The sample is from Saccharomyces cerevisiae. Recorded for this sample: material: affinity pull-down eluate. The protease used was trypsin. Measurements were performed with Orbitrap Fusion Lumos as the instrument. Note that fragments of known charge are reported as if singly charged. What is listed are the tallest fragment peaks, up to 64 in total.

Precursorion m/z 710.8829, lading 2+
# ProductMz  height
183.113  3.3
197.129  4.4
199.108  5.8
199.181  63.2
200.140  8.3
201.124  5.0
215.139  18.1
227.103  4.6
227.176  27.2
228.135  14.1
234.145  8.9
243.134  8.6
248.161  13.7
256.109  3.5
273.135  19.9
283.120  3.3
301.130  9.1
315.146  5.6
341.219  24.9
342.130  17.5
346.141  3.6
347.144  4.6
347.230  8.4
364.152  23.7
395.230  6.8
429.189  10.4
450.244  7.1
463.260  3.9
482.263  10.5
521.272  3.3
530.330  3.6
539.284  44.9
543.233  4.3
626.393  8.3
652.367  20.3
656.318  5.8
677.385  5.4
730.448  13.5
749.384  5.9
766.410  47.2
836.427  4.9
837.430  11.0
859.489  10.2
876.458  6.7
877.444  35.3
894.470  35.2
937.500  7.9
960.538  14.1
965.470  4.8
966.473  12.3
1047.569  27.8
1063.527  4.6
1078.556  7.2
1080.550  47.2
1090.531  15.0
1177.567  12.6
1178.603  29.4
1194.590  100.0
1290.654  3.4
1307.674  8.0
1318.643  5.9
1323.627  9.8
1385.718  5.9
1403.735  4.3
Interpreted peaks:
199.181: a(2)
200.140: int(IN-CO)
227.176: b(2)
228.135: int(IN)
248.161: y(2)
273.135: int(NW-CO)
301.130: int(NW)
315.146: int(WQ)
341.219: b(3)
395.230: y(3)
429.189: int(NWQ)
482.263: y(4)
521.272: y(5)-H2O
539.284: y(5)
543.233: int(NWQN)
652.367: y(6)
749.384: y(7)-NH3
766.410: y(7)
876.458: y(8)-H2O
877.444: y(8)-NH3
894.470: y(8)
1063.527: y(9)-NH3
1080.550: y(9)
1177.567: y(10)-NH3
1194.590: y(10)
1290.654: y(11)-NH3
1307.674: y(11)
Plausible peptides:
1. IINWQNIGSFTK (almost certain)
Modifications: none; Calculated monoisotopic mass: 1419.7510 Da; Precursor error: +0.1 ppm; Source protein: SRP-independent targeting protein 1 (SND1, Q04007); Residues: 201-212; Taxon: Saccharomyces cerevisiae; Measured neutral mass: 1419.751 Da; Residues whose order the peaks leave open: T11-K12